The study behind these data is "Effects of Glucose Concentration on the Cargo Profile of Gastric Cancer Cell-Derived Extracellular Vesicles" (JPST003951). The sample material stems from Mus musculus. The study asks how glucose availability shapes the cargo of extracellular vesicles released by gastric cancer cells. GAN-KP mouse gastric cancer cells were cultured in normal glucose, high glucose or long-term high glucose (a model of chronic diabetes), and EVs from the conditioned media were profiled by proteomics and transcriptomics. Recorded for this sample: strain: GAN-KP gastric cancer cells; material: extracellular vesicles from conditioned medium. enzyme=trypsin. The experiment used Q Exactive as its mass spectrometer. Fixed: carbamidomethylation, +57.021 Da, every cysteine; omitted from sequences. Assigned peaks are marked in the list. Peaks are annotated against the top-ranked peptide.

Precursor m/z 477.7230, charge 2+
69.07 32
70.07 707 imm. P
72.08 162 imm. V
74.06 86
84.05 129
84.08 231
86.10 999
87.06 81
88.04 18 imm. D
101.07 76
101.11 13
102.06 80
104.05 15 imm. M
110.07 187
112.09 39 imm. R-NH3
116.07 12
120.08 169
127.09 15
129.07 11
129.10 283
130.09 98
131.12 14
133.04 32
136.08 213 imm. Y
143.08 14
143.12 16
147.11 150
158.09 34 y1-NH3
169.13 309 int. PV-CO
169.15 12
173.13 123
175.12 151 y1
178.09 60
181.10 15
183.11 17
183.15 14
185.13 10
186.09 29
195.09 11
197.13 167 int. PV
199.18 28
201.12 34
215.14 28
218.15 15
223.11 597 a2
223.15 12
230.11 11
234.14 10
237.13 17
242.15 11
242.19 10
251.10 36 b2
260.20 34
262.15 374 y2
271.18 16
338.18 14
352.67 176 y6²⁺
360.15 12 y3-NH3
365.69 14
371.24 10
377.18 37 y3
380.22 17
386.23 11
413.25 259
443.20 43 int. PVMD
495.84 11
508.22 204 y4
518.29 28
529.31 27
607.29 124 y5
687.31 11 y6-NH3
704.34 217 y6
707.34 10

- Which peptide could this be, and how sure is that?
  SYPVMDSR (confidence 99%)